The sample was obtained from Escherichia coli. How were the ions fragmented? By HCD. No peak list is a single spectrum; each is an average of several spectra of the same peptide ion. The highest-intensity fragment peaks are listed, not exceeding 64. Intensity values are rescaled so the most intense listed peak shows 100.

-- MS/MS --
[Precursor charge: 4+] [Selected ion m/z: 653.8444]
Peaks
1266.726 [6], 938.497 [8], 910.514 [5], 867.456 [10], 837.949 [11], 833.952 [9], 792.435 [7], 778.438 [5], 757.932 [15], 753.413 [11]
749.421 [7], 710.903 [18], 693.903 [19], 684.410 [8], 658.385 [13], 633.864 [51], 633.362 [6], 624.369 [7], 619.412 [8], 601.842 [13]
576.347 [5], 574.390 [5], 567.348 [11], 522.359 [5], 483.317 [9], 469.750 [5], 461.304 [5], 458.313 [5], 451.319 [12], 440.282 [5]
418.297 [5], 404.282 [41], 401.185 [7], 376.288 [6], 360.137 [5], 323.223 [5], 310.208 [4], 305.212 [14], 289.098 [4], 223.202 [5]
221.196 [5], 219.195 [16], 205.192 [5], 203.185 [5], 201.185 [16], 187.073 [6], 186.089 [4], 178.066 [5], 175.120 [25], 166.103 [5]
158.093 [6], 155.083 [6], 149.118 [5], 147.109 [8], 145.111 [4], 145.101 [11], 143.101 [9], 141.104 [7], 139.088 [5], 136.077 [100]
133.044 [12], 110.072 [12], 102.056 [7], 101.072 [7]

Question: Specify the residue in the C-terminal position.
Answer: Arginine (R).

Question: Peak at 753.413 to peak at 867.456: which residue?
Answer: A difference of 114.043 is observed; it matches asparagine (N), residue mass 114.043.

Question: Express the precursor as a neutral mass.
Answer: In daltons, 2611.348, from (m/z − 1.00728) × 4.

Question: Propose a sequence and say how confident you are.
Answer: (+304.21)-VYGENAC(+57.02)QALFQSRPEAIVR - almost certain

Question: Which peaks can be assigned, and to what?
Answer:
immonium Q 101.072
immonium E 102.056
immonium C(cam) 133.044
immonium Y 136.077
y(1)-17 158.093
y(1) 175.120
internal-NA 186.089
internal-GE 187.073
internal-C(+57.02)Q 289.098
cleaved tag 305.212
internal-AC(+57.02)Q 360.137
a(1) 376.288
b(1) 404.282
y(4) 458.313
b(2) 567.348
y(10)^2 601.842
b(3) 624.369
y(11)^2 658.385
y(6) 684.410
y(12)^2 693.903
y(13)-17^2 749.421
b(4) 753.413
y(13)^2 757.932
y(14)^2 837.949
b(5) 867.456
y(8)-17 910.514
b(6) 938.497

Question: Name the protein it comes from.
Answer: Uncharacterized tRNA/rRNA methyltransferase YfiF (yfiF, P0AGJ5), residues 110 to 129.

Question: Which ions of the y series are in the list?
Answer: y1, y4, y6, y10, y11, y12, y13 and y14.

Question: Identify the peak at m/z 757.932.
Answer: m/z 757.932 represents y(13)^2, namely the last 13 residues (QALFQSRPEAIVR), charge 2+.